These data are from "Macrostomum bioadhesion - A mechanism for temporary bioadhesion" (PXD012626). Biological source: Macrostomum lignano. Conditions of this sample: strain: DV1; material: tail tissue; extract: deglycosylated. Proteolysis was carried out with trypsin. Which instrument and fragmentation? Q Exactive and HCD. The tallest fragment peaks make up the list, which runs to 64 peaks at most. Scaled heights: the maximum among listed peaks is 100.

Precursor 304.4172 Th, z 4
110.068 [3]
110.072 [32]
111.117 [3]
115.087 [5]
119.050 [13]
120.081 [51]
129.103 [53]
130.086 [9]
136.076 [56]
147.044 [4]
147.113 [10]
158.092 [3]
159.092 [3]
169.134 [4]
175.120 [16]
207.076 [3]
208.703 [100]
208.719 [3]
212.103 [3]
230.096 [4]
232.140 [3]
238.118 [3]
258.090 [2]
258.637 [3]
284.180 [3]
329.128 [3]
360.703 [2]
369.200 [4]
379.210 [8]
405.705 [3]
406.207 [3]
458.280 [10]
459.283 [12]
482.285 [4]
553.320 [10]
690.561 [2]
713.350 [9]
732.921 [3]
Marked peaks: immonium H = 110.07 | immonium Y = 136.08 | y1-NH3 = 158.09 | y1 = 175.12 | y2 = 232.14 | internal-PC(cam)A = 329.13 | y3 = 369.20 | internal-ALHG = 379.21 | y7++ = 405.71 | y7++ 13C = 406.21 | y4 = 482.29 | y5 = 553.32 | y6 = 713.35
ID: YIKPC(cam)ALHGR
Probability: 99%
Mods: carbamidomethylation on C5
Precursor error: +0.6 ppm
Explained intensity: 33%
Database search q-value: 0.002
Protein match: Uncharacterized protein (BOX15_Mlig028719g1, A0A267GZH4)
Species: Macrostomum lignano